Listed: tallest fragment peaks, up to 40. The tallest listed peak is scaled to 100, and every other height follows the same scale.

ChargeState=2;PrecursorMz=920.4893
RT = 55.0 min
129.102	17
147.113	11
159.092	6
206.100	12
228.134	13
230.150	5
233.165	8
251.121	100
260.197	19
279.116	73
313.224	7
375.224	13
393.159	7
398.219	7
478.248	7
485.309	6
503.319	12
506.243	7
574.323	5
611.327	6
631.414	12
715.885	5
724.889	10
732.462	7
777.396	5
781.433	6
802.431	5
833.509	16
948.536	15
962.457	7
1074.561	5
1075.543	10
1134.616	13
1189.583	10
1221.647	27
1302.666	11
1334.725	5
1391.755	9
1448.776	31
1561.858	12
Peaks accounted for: 129.10 (y(1)-18) | 147.11 (y(1)) | 159.09 (immonium W) | 228.13 (internal IGG) | 230.15 (internal TK) | 251.12 (a(2)) | 260.20 (y(2)) | 279.12 (b(2)) | 375.22 (y(3)) | 478.25 (a(5)) | 485.31 (y(4)-18) | 503.32 (y(4)) | 506.24 (b(5)) | 611.33 (y(10)(2+)) | 631.41 (y(5)) | 715.89 (y(13)-18(2+)) | 724.89 (y(13)(2+)) | 732.46 (y(6)) | 781.43 (y(14)(2+)) | 833.51 (y(7)) | 948.54 (y(8)) | 1134.62 (y(9)) | 1221.65 (y(10)) | 1334.73 (y(11)) | 1391.76 (y(12)) | 1448.78 (y(13)) | 1561.86 (y(14))
Peptide matches:
1. MFIGGLSWDTTKKDLK 0.99
Chemical formula: C84H134N20O24S | Calculated mass: 1838.9601 Da | Precursor error: +2.2 ppm | Explained intensity: 82% | Bonds covered: 14 of 15 | Precursor neutral mass: 1838.964 Da

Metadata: The material is from Homo sapiens. Sample details: clinical group: histologically normal; time: fetal; material: ovary; extract: basic reversed-phase peptide fractionation; method: basic reversed-phase fractionation, LTQ Orbitrap Elite; fraction: 03. The protease here was trypsin. The spectra were recorded with HCD fragmentation.